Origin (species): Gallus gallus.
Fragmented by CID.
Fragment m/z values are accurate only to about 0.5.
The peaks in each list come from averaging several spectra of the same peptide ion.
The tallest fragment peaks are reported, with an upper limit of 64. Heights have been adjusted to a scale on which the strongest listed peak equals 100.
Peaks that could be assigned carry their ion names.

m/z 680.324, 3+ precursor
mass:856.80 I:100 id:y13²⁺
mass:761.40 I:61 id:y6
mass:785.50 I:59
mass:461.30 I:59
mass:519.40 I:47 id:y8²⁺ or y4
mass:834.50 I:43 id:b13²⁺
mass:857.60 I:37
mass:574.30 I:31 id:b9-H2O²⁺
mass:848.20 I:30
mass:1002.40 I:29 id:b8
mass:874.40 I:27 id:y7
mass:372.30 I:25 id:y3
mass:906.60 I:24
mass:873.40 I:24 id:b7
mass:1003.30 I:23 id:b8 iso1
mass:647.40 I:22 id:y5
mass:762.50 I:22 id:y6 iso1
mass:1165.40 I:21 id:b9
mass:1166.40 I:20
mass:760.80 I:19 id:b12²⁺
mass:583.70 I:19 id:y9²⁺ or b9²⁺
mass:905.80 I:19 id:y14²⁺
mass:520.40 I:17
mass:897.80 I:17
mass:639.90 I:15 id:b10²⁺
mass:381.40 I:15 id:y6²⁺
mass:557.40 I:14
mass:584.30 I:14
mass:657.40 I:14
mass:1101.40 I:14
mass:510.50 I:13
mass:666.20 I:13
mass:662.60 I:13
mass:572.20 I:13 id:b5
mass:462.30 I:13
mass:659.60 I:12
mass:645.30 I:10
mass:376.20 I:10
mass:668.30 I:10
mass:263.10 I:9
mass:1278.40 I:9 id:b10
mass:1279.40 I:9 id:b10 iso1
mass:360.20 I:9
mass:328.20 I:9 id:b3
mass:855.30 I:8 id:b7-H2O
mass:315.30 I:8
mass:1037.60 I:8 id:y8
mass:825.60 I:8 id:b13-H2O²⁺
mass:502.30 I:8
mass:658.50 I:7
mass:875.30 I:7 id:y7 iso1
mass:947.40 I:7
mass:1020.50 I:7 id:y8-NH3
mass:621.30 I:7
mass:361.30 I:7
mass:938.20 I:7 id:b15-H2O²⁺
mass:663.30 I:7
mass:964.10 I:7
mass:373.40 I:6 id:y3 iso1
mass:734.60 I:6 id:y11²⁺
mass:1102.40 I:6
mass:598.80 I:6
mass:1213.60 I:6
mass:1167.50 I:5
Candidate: IDVPFDWEYINQM(ox)PQK
ID confidence: 0.99
Modified residues: oxidation on M13 | Formula: C94H135N21O28S | Bonds covered: 10 of 15 | Protein match: Apolipoprotein B (APOB, P11682) | Organism: Gallus gallus | Residues whose order the peaks leave open: I1-D2, P4-F5, D6-W7, P14-K16